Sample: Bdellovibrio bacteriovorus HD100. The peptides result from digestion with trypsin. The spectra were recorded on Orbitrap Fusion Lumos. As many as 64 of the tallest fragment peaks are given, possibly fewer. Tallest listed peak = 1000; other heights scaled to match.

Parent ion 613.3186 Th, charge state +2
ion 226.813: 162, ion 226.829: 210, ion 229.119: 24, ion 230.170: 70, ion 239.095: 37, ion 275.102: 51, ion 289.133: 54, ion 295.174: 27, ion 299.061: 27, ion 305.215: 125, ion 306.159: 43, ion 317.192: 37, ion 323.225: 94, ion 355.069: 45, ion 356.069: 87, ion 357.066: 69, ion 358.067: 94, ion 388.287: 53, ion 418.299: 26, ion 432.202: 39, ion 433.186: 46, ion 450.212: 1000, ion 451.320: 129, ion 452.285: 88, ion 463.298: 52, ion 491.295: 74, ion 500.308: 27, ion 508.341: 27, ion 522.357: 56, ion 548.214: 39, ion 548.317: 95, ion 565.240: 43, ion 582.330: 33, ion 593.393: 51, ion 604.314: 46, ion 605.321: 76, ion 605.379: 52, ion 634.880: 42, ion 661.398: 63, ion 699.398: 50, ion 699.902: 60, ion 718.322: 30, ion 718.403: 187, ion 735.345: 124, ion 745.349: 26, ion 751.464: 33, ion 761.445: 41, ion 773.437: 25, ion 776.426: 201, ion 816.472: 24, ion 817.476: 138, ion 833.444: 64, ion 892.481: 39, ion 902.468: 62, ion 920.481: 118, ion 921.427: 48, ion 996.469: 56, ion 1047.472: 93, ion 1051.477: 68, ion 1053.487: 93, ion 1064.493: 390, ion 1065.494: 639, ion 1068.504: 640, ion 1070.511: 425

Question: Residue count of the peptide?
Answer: 8 residues.

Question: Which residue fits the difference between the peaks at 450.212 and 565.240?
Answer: Observed difference: 115.028. Matching residue: aspartate (D). Residue mass: 115.027.

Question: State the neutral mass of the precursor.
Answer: (m/z − 1.00728) × 2 = 1224.623 Da.

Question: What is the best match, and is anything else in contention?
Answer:
- (+304.21)-WGLDGSMR [secure]

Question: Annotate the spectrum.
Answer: y2-17 289.133 | tag ion 305.215 | y2 306.159 | y4-18 432.202 | y4-17 433.186 | y4 450.212 | a1 463.298 | b1 491.295 | y5-17 548.214 | b2 548.317 | y5 565.240 | prec-18^2 604.314 | b3 661.398 | y7-17 718.322 | y7 735.345 | b4 776.426 | b5 833.444 | a6 892.481 | b6-18 902.468 | b6 920.481